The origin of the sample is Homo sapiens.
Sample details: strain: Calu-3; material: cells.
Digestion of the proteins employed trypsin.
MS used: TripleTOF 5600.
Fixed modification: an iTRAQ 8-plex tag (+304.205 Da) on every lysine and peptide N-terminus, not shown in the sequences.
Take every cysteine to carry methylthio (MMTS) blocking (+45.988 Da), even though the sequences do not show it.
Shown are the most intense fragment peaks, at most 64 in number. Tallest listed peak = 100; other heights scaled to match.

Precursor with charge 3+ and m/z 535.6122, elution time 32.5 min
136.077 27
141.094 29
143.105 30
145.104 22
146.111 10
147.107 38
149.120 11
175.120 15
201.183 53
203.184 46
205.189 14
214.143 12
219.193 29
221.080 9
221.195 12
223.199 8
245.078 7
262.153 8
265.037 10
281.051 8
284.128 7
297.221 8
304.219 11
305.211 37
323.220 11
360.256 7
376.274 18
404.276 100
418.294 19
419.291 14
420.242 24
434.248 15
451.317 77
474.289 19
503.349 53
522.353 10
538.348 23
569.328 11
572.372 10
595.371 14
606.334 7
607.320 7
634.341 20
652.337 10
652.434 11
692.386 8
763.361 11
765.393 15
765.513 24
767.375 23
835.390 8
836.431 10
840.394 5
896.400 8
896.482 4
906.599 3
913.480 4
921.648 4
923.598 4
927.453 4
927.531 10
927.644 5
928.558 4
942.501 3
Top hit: VVCDENGSK (confidence 99%)
Elemental formula: C52[13C]14H113N17[15N]2O22S2; Calculated monoisotopic mass: 1603.8159 Da; Precursor error: -0.7 ppm; Intensity explained: 34%; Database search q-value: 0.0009; Precursor neutral mass: 1603.815 Da
Interpreted peaks: y1 = 451.32, y2 = 538.35, y3 = 595.37, b1 = 404.28, b2 = 503.35, b3 = 652.34, b4 = 767.38, b5 = 896.40, y4-NH3 = 692.39, b3-H2O = 634.34, whole tag = 305.21